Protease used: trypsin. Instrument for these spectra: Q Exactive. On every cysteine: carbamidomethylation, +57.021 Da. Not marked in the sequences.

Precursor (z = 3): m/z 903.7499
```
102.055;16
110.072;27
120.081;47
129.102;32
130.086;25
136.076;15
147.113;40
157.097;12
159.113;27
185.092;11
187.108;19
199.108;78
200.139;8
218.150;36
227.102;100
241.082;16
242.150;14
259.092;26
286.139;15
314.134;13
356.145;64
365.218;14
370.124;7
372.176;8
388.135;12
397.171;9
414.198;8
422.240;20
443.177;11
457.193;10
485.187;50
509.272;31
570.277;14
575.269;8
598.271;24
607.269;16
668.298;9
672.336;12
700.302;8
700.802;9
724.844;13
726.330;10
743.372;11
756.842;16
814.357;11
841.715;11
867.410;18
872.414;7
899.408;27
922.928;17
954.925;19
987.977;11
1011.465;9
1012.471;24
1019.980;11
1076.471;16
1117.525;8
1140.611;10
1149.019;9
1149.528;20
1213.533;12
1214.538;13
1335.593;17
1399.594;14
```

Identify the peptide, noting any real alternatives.
VSPEEELQGLDIGEHGM(+15.99)EAYSGFAK, near certain, 99%

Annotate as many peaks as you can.
147.113 y1; 218.150 y2; 365.218 y3; 422.240 y4; 509.272 y5; 672.336 y6; 743.372 y7; 872.414 y8; 1076.471 y10; 1213.533 y11; 607.269 y11^2+; 1399.594 y13; 700.302 y13^2+; 756.842 y14^2+; 814.357 y15^2+; 899.408 y17^2+; 1019.980 y19^2+; 1149.019 y21^2+; 841.715 y23^3+; 187.108 b2; 129.102 y1-18; 130.086 y1-17; 200.139 y2-18; 1012.471 y10-64; 1149.528 y11-64; 575.269 y11-64^2+; 1335.593 y13-64; 668.298 y13-64^2+; 724.844 y14-64^2+; 867.410 y17-64^2+; 954.925 y18-17^2+; 987.977 y19-64^2+; 1011.465 y19-17^2+; 159.113 a2; 157.097 internal-SP-28; 185.092 internal-SP; 199.108 internal-PE-28; 227.102 internal-PE; 241.082 internal-EE-18; 242.150 internal-LQ; 259.092 internal-EE; 286.139 internal-GLD; 314.134 internal-SPE; 356.145 internal-PEE; 370.124 internal-EEE-18; 372.176 internal-EEL; 388.135 internal-EEE; 414.198 internal-QGLD; 443.177 internal-SPEE; 485.187 internal-PEEE; 598.271 internal-PEEEL; 726.330 internal-PEEELQ; 102.055 imm(E); 110.072 imm(H); 120.081 imm(F); 136.076 imm(Y); 700.802 y13^2+ isotope; 1214.538 y11 isotope